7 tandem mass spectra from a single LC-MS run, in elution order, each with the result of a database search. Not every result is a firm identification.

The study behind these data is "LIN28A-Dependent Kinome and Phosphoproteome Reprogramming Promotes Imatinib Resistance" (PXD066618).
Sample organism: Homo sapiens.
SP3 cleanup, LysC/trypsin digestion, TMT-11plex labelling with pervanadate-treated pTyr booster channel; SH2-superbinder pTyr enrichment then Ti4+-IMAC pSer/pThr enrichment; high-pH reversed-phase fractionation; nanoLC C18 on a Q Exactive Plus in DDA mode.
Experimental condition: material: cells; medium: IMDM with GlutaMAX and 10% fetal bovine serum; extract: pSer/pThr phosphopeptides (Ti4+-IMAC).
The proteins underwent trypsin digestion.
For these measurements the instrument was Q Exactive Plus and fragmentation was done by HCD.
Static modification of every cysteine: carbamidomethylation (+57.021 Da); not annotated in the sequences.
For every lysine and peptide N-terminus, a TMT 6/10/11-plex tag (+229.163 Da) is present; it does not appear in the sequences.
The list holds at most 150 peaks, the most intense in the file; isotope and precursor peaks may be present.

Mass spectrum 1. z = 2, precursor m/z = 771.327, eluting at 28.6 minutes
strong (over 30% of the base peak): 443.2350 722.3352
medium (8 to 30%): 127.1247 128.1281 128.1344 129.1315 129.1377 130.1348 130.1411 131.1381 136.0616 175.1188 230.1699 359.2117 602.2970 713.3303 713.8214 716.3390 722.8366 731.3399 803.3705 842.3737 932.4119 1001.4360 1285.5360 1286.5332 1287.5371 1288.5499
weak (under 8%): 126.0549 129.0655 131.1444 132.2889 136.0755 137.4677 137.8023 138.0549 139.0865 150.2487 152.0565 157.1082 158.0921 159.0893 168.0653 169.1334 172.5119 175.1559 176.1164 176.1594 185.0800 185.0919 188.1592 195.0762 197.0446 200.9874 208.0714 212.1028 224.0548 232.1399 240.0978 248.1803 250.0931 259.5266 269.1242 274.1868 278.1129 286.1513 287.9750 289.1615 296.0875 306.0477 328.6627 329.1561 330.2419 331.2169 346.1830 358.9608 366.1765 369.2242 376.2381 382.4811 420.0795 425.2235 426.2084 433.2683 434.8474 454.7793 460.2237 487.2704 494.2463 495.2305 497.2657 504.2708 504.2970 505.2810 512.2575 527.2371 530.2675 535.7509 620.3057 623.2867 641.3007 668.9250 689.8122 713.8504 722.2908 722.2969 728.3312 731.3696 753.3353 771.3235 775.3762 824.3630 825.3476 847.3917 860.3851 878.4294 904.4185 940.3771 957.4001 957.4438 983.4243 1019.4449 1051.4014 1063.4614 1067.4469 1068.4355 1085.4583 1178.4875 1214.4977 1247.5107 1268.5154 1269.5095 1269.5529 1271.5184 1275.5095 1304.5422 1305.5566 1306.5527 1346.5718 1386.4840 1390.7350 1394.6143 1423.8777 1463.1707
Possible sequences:
1. EQDNSES(+79.97)PNGR [secure, 99%]
Ion assignments:
  127.1247 reporter ion
  128.1281 reporter ion
  128.1344 reporter ion
  129.1315 reporter ion
  129.1377 reporter ion
  130.1348 reporter ion
  130.1411 reporter ion
  131.1381 reporter ion
  131.1444 reporter ion
  157.1082 y1-H2O
  158.0921 y1-NH3
  175.1188 y1
  212.1028 PN internal
  230.1699 tag ion
  232.1399 y2
  269.1242 PNG internal
  329.1561 y3-NH3
  331.2169 a1
  346.1830 y3
  359.2117 b1
  425.2235 y4-H2O
  426.2084 y4-NH3
  443.2350 y4
  487.2704 b2
  512.2575 y5-H3PO4
  602.2970 b3
  641.3007 y6-H3PO4
  716.3390 b4
  722.3352 precursor-H3PO4²⁺
  722.8366 precursor-H3PO4²⁺ M+1
  728.3312 y7-H3PO4
  771.3235 precursor²⁺
  775.3762 a5
  803.3705 b5
  842.3737 y8-H3PO4
  904.4185 a6
  932.4119 b6
  957.4001 y9-H3PO4
  1001.4360 b7-H3PO4
  1085.4583 y10-H3PO4
  1269.5529 b10-H3PO4

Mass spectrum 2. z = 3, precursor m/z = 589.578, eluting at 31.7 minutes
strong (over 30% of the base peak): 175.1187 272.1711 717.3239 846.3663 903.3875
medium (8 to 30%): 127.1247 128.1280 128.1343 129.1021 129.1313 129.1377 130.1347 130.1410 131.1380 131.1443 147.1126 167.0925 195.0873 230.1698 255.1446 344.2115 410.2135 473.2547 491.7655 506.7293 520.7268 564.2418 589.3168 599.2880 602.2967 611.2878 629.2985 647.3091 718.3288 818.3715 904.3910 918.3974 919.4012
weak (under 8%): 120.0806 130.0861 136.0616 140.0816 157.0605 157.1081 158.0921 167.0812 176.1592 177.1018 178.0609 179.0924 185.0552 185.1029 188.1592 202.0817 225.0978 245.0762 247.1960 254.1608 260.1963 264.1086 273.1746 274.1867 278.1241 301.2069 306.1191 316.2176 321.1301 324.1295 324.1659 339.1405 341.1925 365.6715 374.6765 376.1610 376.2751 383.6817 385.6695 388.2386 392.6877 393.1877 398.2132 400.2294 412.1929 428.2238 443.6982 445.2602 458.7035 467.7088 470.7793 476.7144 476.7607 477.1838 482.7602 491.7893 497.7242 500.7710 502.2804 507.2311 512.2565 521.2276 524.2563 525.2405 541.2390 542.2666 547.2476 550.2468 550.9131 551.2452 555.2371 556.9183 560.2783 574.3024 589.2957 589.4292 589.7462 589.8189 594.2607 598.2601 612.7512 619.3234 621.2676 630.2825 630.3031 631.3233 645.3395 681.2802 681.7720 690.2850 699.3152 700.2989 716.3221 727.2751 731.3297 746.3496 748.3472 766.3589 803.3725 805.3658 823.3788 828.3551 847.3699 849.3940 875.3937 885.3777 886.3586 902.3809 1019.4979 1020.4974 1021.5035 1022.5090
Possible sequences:
1. NEEDEGHSNSS(+79.97)PR [probable, 95%]
Ion assignments:
  127.1247 reporter ion
  128.1280 reporter ion
  128.1343 reporter ion
  129.1313 reporter ion
  129.1377 reporter ion
  130.1347 reporter ion
  130.1410 reporter ion
  131.1380 reporter ion
  131.1443 reporter ion
  157.1081 y1-H2O
  158.0921 y1-NH3
  167.0925 GH-CO internal
  175.1187 y1
  195.0873 GH internal
  202.0817 SN internal
  225.0978 HS internal
  230.1698 tag ion
  245.0762 ED internal
  254.1608 y2-H2O
  255.1446 y2-NH3
  272.1711 y2
  273.1746 y2 M+1
  306.1191 EGH-H2O internal
  316.2176 a1
  321.1301 HSN-H2O internal
  324.1295 EGH internal
  339.1405 HSN internal
  341.1925 y3-H3PO4
  344.2115 b1
  383.6817 y7-H3PO4²⁺
  412.1929 y8-H3PO4²⁺
  428.2238 y4-H3PO4
  445.2602 a2
  473.2547 b2
  476.7144 y9-H3PO4²⁺
  520.7268 b7²⁺
  521.2276 b7²⁺ M+1
  542.2666 y5-H3PO4
  555.2371 b8-H2O²⁺
  556.9183 precursor-H3PO4³⁺
  564.2418 b8²⁺
  574.3024 a3
  602.2967 b3
  612.7512 b9-NH3²⁺
  621.2676 b9²⁺
  629.2985 y6-H3PO4
  630.3031 y6-H3PO4 M+1
  699.3152 b4-H2O
  700.2989 b4-NH3
  717.3239 b4
  718.3288 b4 M+1
  727.2751 y6
  766.3589 y7-H3PO4
  818.3715 a5
  823.3788 y8-H3PO4
  828.3551 b5-H2O
  846.3663 b5
  847.3699 b5 M+1
  875.3937 a6
  885.3777 b6-H2O
  886.3586 b6-NH3
  903.3875 b6
  904.3910 b6 M+1

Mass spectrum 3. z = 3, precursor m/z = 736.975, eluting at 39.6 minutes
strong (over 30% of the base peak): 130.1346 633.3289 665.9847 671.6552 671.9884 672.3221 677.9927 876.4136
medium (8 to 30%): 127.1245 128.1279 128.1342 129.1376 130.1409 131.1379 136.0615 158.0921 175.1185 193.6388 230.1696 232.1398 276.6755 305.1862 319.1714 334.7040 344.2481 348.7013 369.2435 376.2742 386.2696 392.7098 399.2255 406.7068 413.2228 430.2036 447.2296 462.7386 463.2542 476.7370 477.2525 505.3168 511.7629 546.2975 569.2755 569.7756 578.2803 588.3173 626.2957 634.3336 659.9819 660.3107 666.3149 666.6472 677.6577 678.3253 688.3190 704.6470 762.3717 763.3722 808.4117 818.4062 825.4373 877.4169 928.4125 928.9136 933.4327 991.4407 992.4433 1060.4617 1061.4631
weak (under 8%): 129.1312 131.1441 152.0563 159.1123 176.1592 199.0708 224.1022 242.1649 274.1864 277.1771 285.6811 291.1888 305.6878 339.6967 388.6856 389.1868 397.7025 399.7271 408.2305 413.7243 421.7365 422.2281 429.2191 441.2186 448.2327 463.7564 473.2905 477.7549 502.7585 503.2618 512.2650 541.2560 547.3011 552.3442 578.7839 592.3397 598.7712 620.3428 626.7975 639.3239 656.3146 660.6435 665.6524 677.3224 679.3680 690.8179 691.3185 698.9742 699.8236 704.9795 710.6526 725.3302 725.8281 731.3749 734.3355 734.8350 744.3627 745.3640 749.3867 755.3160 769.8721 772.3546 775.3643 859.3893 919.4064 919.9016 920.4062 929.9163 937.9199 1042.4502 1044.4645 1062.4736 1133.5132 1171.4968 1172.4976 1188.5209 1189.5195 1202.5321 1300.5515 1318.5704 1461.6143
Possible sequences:
1. RPS(+79.97)GSEQS(+79.97)DNESVQSGR [secure, 98%]
Ion assignments:
  127.1245 reporter ion
  128.1279 reporter ion
  128.1342 reporter ion
  129.1312 reporter ion
  129.1376 reporter ion
  130.1346 reporter ion
  130.1409 reporter ion
  131.1379 reporter ion
  131.1441 reporter ion
  158.0921 y1-NH3
  175.1185 y1
  193.6388 b1²⁺
  230.1696 tag ion
  232.1398 y2
  242.1649 b2²⁺
  276.6755 b3-H3PO4²⁺
  277.1771 b3-H3PO4²⁺ M+1
  305.1862 b4-H3PO4²⁺
  305.6878 b4-H3PO4²⁺ M+1
  319.1714 y3
  348.7013 b5-H3PO4²⁺
  386.2696 b1
  388.6856 b5-H2O²⁺
  389.1868 b5-H2O²⁺ M+1
  413.2228 b6-H3PO4²⁺
  413.7243 b6-H3PO4²⁺ M+1
  429.2191 y4-H2O
  430.2036 y4-NH3
  447.2296 y4
  448.2327 y4 M+1
  477.2525 b7-H3PO4²⁺
  477.7549 b7-H3PO4²⁺ M+1
  546.2975 y5
  547.3011 y5 M+1
  552.3442 b3-H3PO4
  633.3289 y6
  634.3336 y6 M+1
  744.3627 y7-H2O
  745.3640 y7-H2O M+1
  762.3717 y7
  763.3722 y7 M+1
  825.4373 b6-H3PO4
  859.3893 y8-NH3
  876.4136 y8
  877.4169 y8 M+1
  991.4407 y9
  992.4433 y9 M+1
  1060.4617 y10-H3PO4
  1061.4631 y10-H3PO4 M+1
  1062.4736 y10-H3PO4 M+2
  1188.5209 y11-H3PO4
  1189.5195 y11-H3PO4 M+1
  1461.6143 y14-H3PO4

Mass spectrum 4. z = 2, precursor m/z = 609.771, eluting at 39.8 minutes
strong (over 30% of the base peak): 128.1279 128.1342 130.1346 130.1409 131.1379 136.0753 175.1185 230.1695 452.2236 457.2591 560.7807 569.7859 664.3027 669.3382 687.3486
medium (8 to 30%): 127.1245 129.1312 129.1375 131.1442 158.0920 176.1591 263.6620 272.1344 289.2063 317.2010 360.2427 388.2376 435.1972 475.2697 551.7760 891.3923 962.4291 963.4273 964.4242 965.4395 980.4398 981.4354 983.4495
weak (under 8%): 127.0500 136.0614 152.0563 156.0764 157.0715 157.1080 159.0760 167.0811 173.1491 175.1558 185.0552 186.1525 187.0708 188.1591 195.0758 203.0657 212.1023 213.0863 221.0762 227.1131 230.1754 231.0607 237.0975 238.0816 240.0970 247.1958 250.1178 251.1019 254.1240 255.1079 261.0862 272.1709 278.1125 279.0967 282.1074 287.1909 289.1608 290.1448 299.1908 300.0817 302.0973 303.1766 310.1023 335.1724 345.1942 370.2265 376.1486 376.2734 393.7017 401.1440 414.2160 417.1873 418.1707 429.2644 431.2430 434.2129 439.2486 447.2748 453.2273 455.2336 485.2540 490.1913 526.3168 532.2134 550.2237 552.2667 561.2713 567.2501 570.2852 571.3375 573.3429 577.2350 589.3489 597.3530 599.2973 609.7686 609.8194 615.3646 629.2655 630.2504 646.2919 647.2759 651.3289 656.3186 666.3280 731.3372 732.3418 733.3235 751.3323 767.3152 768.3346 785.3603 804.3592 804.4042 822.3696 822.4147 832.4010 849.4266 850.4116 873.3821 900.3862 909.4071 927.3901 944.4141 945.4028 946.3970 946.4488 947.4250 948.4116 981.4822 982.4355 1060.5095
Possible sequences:
1. SAS(+79.97)PDYNR [secure, 99%]
Ion assignments:
  127.1245 reporter ion
  128.1279 reporter ion
  128.1342 reporter ion
  129.1312 reporter ion
  129.1375 reporter ion
  130.1346 reporter ion
  130.1409 reporter ion
  131.1379 reporter ion
  131.1442 reporter ion
  136.0753 Imm-Y
  157.1080 y1-H2O
  158.0920 y1-NH3
  175.1185 y1
  213.0863 PD internal
  230.1695 tag ion
  250.1178 YN-CO internal
  251.1019 DY-CO internal
  272.1344 y2-NH3
  278.1125 YN internal
  279.0967 DY internal
  289.1608 y2
  289.2063 a1
  317.2010 b1
  360.2427 a2
  370.2265 b2-H2O
  376.1486 PDY internal
  388.2376 b2
  434.2129 y3-H2O
  435.1972 y3-NH3
  452.2236 y3
  453.2273 y3 M+1
  457.2591 b3-H3PO4
  490.1913 PDYN internal
  550.2237 y4-NH3
  560.7807 precursor-H3PO4²⁺
  567.2501 y4
  609.7686 precursor²⁺
  646.2919 y5-H2O
  647.2759 y5-NH3
  664.3027 y5
  669.3382 b5-H3PO4
  733.3235 y6-H3PO4
  767.3152 b5
  804.3592 y7-H3PO4
  832.4010 b6-H3PO4
  946.4488 b7-H3PO4

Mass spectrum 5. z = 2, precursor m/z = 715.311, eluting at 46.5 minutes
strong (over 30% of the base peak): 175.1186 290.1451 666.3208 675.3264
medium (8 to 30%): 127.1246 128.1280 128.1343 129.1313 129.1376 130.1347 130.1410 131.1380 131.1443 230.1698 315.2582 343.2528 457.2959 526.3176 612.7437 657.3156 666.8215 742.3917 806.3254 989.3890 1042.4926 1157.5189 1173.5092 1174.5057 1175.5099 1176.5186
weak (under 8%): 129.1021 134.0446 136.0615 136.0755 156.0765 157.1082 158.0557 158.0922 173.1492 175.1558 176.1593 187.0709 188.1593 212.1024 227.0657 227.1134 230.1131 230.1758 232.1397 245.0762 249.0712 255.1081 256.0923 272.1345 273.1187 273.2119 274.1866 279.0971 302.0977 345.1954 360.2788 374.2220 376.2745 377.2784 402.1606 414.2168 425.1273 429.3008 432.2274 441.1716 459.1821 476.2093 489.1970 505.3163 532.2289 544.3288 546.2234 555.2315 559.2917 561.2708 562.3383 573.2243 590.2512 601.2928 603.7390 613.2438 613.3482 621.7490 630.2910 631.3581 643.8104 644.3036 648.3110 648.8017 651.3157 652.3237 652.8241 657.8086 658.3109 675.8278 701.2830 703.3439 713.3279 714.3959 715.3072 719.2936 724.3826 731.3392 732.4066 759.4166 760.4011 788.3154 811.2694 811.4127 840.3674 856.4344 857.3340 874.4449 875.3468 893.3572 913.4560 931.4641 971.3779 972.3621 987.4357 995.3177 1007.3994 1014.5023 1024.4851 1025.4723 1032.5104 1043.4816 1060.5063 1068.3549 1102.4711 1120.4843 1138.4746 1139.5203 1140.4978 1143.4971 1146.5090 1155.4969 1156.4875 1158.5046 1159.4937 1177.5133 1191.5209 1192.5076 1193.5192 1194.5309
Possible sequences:
1. LNS(+79.97)SENGEDR [favoured, 75%]
2. LNSS(+79.97)ENGEDR [outside chance, 25%]
Ion assignments, taking the likeliest candidate:
  127.1246 reporter ion
  128.1280 reporter ion
  128.1343 reporter ion
  129.1313 reporter ion
  129.1376 reporter ion
  130.1347 reporter ion
  130.1410 reporter ion
  131.1380 reporter ion
  131.1443 reporter ion
  157.1082 y1-H2O
  158.0922 y1-NH3
  175.1186 y1
  187.0709 GE internal
  227.0657 ED-H2O internal
  230.1698 tag ion
  245.0762 ED internal
  272.1345 y2-H2O
  273.1187 y2-NH3
  290.1451 y2
  302.0977 GED internal
  315.2582 a1
  343.2528 b1
  402.1606 y3-NH3
  429.3008 a2
  457.2959 b2
  459.1821 y4-NH3
  476.2093 y4
  526.3176 b3-H3PO4
  573.2243 y5-NH3
  590.2512 y5
  613.3482 b4-H3PO4
  666.3208 precursor-H3PO4²⁺
  666.8215 precursor-H3PO4²⁺ M+1
  701.2830 y6-H2O
  715.3072 precursor²⁺
  719.2936 y6
  742.3917 b5-H3PO4
  788.3154 y7-H2O
  806.3254 y7
  840.3674 b5
  856.4344 b6-H3PO4
  875.3468 y8-H3PO4
  913.4560 b7-H3PO4
  989.3890 y9-H3PO4
  1042.4926 b8-H3PO4
  1157.5189 b9-H3PO4

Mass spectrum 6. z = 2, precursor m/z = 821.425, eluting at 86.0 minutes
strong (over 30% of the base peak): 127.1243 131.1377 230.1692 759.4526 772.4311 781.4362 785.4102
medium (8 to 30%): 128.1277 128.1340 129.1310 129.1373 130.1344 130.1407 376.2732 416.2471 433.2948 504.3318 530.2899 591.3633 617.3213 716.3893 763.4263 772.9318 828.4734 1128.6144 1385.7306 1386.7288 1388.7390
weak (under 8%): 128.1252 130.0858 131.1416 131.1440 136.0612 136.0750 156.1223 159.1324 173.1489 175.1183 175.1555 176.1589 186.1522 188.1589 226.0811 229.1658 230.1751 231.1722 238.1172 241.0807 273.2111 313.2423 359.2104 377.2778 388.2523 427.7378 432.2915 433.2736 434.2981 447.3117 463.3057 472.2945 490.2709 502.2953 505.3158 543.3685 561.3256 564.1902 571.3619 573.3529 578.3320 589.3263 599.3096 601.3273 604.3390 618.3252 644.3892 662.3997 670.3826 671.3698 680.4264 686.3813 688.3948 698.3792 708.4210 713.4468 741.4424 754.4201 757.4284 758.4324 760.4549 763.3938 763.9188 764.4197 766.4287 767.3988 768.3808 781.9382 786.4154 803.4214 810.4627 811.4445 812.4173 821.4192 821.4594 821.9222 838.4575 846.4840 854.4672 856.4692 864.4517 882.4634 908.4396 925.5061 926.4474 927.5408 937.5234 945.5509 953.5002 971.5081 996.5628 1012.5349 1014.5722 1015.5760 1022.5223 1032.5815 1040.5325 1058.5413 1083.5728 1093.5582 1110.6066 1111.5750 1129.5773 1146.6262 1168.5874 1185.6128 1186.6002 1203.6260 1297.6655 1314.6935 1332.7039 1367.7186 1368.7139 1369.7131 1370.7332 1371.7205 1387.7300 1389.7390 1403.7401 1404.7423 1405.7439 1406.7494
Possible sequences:
1. WNSVS(+79.97)PASAGK [secure, 99%]
Ion assignments:
  127.1243 reporter ion
  128.1252 reporter ion
  128.1277 reporter ion
  128.1340 reporter ion
  129.1310 reporter ion
  129.1373 reporter ion
  130.1344 reporter ion
  130.1407 reporter ion
  131.1377 reporter ion
  131.1416 reporter ion
  131.1440 reporter ion
  230.1692 tag ion
  231.1722 tag ion M+1
  376.2732 y1
  377.2778 y1 M+1
  388.2523 a1
  416.2471 b1
  433.2948 y2
  434.2981 y2 M+1
  502.2953 a2
  504.3318 y3
  530.2899 b2
  573.3529 y4-H2O
  589.3263 a3
  591.3633 y4
  599.3096 b3-H2O
  617.3213 b3
  618.3252 b3 M+1
  644.3892 y5-H2O
  662.3997 y5
  688.3948 a4
  698.3792 b4-H2O
  716.3893 b4
  741.4424 y6-H2O
  759.4526 y6
  760.4549 y6 M+1
  772.4311 precursor-H3PO4²⁺
  772.9318 precursor-H3PO4²⁺ M+1
  785.4102 b5-H3PO4
  786.4154 b5-H3PO4 M+1
  812.4173 precursor-H2O²⁺
  821.4192 precursor²⁺
  821.9222 precursor²⁺ M+1
  828.4734 y7-H3PO4
  882.4634 b6-H3PO4
  908.4396 y7-H2O
  926.4474 y7
  927.5408 y8-H3PO4
  953.5002 b7-H3PO4
  1014.5722 y9-H3PO4
  1015.5760 y9-H3PO4 M+1
  1040.5325 b8-H3PO4
  1111.5750 b9-H3PO4
  1128.6144 y10-H3PO4
  1168.5874 b10-H3PO4

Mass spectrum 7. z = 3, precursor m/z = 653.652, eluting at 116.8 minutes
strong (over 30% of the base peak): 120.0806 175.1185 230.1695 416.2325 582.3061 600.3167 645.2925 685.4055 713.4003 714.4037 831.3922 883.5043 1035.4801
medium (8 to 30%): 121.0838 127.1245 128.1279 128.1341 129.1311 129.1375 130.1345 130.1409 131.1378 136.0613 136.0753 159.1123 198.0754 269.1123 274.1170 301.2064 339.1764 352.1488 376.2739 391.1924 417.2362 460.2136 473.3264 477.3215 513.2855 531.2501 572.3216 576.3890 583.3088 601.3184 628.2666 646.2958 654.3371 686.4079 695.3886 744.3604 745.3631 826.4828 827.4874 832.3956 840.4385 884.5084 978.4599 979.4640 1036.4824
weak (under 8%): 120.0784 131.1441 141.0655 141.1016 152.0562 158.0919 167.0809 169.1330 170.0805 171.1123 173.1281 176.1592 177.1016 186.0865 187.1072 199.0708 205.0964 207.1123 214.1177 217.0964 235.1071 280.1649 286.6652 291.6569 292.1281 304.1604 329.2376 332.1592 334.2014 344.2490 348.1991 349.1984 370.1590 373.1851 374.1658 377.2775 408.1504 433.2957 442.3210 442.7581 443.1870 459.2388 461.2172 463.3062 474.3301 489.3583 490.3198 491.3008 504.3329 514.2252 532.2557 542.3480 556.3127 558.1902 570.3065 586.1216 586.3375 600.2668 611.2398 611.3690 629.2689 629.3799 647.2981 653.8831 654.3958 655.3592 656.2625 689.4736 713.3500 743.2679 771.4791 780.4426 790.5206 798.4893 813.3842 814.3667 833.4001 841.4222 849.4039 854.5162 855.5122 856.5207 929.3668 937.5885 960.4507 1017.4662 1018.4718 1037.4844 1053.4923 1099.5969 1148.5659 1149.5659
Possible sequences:
1. ADPSLLGFSVNAS(+79.97)SER [probable, 90%]
2. ADPSLLGFSVNASS(+79.97)ER [outside chance, 5%]
Ion assignments, taking the likeliest candidate:
  120.0806 Imm-F
  121.0838 Imm-F M+1
  127.1245 reporter ion
  128.1279 reporter ion
  128.1341 reporter ion
  129.1311 reporter ion
  129.1375 reporter ion
  130.1345 reporter ion
  130.1409 reporter ion
  131.1378 reporter ion
  131.1441 reporter ion
  158.0919 y1-NH3
  159.1123 SV-CO internal
  171.1123 LG internal
  175.1185 y1
  177.1016 GF-CO internal
  186.0865 NA internal
  187.1072 SV internal
  205.0964 GF internal
  207.1123 FS-CO internal
  214.1177 VN internal
  217.0964 FS-H2O internal
  230.1695 tag ion
  235.1071 FS internal
  274.1170 GFS-H2O internal
  292.1281 GFS internal
  301.2064 b1
  304.1604 y2
  373.1851 y3-H2O
  374.1658 y3-NH3
  391.1924 y3
  416.2325 b2
  417.2362 b2 M+1
  460.2136 y4-H3PO4
  461.2172 y4-H3PO4 M+1
  513.2855 b3
  531.2501 y5-H3PO4
  532.2557 y5-H3PO4 M+1
  558.1902 y4
  572.3216 a4
  582.3061 b4-H2O
  583.3088 b4-H2O M+1
  600.3167 b4
  601.3184 b4 M+1
  645.2925 y6-H3PO4
  646.2958 y6-H3PO4 M+1
  647.2981 y6-H3PO4 M+2
  685.4055 a5
  686.4079 a5 M+1
  695.3886 b5-H2O
  713.4003 b5
  714.4037 b5 M+1
  743.2679 y6
  744.3604 y7-H3PO4
  745.3631 y7-H3PO4 M+1
  798.4893 a6
  826.4828 b6
  827.4874 b6 M+1
  831.3922 y8-H3PO4
  832.3956 y8-H3PO4 M+1
  833.4001 y8-H3PO4 M+2
  855.5122 a7
  856.5207 a7 M+1
  883.5043 b7
  884.5084 b7 M+1
  929.3668 y8
  978.4599 y9-H3PO4
  979.4640 y9-H3PO4 M+1
  1035.4801 y10-H3PO4
  1036.4824 y10-H3PO4 M+1
  1037.4844 y10-H3PO4 M+2
  1099.5969 b9-H2O
  1148.5659 y11-H3PO4
  1149.5659 y11-H3PO4 M+1